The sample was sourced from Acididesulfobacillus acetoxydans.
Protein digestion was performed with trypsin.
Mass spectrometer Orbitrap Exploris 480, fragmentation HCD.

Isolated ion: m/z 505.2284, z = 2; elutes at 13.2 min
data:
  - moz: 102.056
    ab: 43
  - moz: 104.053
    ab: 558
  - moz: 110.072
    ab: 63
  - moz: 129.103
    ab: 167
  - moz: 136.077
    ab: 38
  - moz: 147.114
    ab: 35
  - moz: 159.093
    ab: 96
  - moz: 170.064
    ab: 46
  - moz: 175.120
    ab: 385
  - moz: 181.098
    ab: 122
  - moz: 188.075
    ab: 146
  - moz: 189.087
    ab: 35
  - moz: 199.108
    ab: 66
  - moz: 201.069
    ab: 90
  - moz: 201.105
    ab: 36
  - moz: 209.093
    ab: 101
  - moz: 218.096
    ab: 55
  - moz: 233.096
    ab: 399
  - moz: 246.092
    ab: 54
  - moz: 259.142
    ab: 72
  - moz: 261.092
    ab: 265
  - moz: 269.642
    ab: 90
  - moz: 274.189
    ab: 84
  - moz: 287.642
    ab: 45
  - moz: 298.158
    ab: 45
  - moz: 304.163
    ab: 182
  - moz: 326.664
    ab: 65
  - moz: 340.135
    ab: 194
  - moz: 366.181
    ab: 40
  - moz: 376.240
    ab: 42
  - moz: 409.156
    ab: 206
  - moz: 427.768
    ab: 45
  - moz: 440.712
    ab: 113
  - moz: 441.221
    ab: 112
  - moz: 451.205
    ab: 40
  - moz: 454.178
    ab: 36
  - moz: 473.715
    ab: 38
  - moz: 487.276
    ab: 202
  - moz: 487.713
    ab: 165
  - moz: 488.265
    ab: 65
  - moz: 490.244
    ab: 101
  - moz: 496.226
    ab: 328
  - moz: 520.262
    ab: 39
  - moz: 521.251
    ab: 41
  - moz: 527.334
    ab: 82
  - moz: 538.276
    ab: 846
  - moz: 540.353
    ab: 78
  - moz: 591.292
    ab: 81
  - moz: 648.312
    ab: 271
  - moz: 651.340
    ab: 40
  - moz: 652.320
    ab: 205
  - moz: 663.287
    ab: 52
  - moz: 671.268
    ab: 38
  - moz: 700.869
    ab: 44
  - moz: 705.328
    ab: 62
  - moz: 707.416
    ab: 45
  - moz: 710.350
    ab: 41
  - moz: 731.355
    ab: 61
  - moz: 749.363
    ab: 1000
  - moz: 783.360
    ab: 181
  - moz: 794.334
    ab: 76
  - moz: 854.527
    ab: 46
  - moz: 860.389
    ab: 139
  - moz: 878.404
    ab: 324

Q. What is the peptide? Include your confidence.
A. METGTWER
Estimated probability: 99%

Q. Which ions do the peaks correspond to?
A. {"y1": 175.120, "y2": 304.163, "y3": 490.244, "y4": 591.292, "y5": 648.312, "y6": 749.363, "y7": 878.404, "b2": 261.092, "y6-18": 731.355, "y6-18^2": 366.181, "y7-18": 860.389, "a2": 233.096, "parent-18^2": 496.226, "immonium E": 102.056, "immonium M": 104.053, "immonium W": 159.093}

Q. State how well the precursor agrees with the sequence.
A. The deviation from the calculated m/z of 505.2240 is +8.7 ppm.

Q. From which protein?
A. Cyclic pyranopterin monophosphate synthase (moaC, A0A8S0WX52), residues 35 to 42.